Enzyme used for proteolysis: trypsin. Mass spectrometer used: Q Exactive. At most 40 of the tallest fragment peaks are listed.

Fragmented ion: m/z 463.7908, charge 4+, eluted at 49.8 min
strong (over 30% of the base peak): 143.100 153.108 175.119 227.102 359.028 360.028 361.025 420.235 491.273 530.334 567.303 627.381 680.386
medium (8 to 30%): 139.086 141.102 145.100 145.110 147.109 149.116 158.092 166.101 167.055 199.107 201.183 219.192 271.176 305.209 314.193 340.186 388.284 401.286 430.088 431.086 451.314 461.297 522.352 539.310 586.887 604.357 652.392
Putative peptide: (itraq8)-DFLLK(itraq8)PELLR
Reliability: firm, 99%
Alternative assignments: nothing close
Modifications: an iTRAQ 8-plex tag on the N-terminus and an iTRAQ 8-plex tag on K5
Elemental formula: C73[13C]14H146N20[15N]2O21
Monoisotopic mass: 1851.1443 Da
Matched intensity: 52%
Peak assignments: 567.303 [b2] | 627.381 [y5] | 420.235 [b1] | 680.386 [b3] | 175.119 [y1] | 530.334 [y4] | 227.102 [internal PE] | 401.286 [y3] | 305.209 [tag ion] | 539.310 [a2] | 340.186 [internal PEL] | 199.107 [internal PE-CO] | 314.193 [y5++] | 652.392 [a3] | 586.887 [y7++] | 271.176 [y2-NH3] | 158.092 [y1-NH3]